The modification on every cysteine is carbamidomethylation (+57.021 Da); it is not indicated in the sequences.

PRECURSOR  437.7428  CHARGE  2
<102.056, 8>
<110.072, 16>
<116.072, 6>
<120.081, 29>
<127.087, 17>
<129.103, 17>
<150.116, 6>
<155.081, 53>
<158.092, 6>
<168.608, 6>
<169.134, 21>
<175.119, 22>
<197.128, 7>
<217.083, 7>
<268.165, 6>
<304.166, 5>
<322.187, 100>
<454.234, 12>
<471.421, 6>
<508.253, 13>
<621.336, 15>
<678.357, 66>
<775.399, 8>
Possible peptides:
#1 VPGLADFR: very high, 99%
Modifications: none
Molecular formula: C40H63N11O11
Calculated monoisotopic mass: 873.4709 Da
Precursor error: +0.2 ppm
Share of listed intensity explained: 79%
Cleavages seen: 5 of 7
Protein: Proline--tRNA ligase (proS, Q0K6Q0)
Position in protein: 312-319
Species: Cupriavidus necator
Observed mass: 873.471 Da
Peak annotations: 175.119 is y1 | 322.187 is y2 | 508.253 is y4 | 621.336 is y5 | 678.357 is y6 | 197.128 is b2 | 158.092 is y1-NH3 | 169.134 is a2 | 127.087 is internal-PG-CO | 155.081 is internal-PG | 268.165 is internal-PGL | 120.081 is imm. F

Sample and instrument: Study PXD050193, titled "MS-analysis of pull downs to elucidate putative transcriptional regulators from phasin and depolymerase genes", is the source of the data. Source species: Cupriavidus necator H16. Conditions of this sample: strain: Re2058/pCB113 (derived from H16); material: promoter pull-down eluate from crude protein extract; medium: mineral salts medium with canola oil and urea; treatment: promoter DNA pull-down. Digested with trypsin. The spectra were recorded on Q Exactive HF. Fragment peaks have been charge-reduced to 1+ wherever their charge could be determined.